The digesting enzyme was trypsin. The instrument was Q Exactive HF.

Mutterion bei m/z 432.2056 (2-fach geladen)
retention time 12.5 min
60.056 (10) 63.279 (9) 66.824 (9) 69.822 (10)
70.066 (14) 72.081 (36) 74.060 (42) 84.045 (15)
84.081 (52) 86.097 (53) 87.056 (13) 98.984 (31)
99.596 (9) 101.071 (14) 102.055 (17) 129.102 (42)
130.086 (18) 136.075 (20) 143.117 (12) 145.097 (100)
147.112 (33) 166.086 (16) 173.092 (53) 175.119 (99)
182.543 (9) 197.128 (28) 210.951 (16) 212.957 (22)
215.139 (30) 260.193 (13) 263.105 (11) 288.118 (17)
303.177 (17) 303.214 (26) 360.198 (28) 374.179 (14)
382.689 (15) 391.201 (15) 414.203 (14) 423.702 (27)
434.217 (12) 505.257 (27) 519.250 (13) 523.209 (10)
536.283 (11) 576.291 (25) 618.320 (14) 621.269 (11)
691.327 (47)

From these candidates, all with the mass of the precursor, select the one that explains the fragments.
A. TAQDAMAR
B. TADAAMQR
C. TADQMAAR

The answer is B, TADAAMQR. Count of matched b and y ions: 3 for A, 8 for B and 5 for C.

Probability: 0.99
Ions assigned: y(1) 175.119 | y(2) 303.177 | y(3) 434.217 | y(4) 505.257 | y(5) 576.291 | y(6) 691.327 | b(2) 173.092 | b(3) 288.118 | a(1) 74.060 | a(2) 145.097 | immonium Q-NH3 84.045 | immonium Q 101.071